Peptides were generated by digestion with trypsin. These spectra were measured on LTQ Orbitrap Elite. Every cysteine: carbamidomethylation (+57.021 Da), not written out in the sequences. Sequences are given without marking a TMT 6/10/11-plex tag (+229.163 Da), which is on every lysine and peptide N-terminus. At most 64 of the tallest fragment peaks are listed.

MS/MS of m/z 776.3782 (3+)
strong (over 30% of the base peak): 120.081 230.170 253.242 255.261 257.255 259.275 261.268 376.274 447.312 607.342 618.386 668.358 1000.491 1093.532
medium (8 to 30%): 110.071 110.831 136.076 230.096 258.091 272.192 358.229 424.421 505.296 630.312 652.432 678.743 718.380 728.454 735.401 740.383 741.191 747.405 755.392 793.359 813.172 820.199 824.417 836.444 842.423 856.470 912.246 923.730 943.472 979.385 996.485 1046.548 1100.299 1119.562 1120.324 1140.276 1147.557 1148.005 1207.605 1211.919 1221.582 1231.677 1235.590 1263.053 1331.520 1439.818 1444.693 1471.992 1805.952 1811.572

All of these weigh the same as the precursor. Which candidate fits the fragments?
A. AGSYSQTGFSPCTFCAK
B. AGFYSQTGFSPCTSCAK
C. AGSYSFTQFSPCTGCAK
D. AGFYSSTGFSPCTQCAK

Candidate D. Matched b and y ions by option: 4 for A, 8 for B, 6 for C and 15 for D.

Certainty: confident
Identified fragments:
1000.491  b8
230.170  intact tag
607.342  y3
668.358  b4
120.081  immonium F
376.274  y1
447.312  y2
1093.532  y7
1119.562  a9
836.444  y5
1147.557  b9
358.229  b2
755.392  b5
136.076  immonium Y
735.401  y4
943.472  b7
842.423  b6
718.380  y4-NH3
505.296  b3
996.485  y6
824.417  b6-H2O